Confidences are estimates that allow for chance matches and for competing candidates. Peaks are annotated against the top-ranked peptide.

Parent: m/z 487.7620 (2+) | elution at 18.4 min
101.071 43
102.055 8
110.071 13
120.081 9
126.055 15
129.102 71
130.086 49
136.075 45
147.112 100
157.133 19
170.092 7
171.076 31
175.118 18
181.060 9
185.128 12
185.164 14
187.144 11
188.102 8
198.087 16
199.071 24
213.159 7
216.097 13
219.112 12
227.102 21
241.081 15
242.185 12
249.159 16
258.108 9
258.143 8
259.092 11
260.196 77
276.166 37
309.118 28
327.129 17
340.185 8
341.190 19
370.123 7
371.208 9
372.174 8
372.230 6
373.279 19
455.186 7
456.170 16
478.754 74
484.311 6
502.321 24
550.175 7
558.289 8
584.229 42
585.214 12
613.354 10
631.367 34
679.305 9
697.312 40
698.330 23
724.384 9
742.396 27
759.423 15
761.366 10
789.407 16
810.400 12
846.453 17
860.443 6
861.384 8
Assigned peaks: a1 101.07, immonium E 102.06, y1-H2O 129.10, y1-NH3 130.09, y1 147.11, a2 188.10, b2-H2O 198.09, b2-NH3 199.07, b2 216.10, internal EE-H2O 241.08, y2-H2O 242.19, internal QE 258.11, internal EE 259.09, y2 260.20, b3-NH3 327.13, y6-H2O^2 371.21, internal EEI 372.17, y3 373.28, b4-H2O 455.19, b4-NH3 456.17, p-H2O^2 478.75, y4-H2O 484.31, y4 502.32, b5-H2O 584.23, b5-NH3 585.21, y5-H2O 613.35, y5 631.37, b6-H2O 697.31, y6-NH3 742.40, y6 759.42, b7-H2O 810.40, y7 846.45
Plausible peptides:
1. QSQEEILK, probability 99%
Modified residues: none
Formula: C41H71N11O16
Explained intensity: 64%
Bond coverage: 7 of 7
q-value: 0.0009
Source protein: GRIP and coiled-coil domain-containing protein 2-like (LOC116301995, A0A6P8IJG5)
Observed mass: 973.509 Da
Order not fixed by the main ion series: none

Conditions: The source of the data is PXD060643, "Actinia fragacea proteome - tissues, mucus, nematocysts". Sample from Actinia fragacea. Recorded for this sample: material: nematocysts; extract: SDT buffer protein extract, trypsin digest. The proteins had been digested by trypsin. The data come from Q Exactive HF.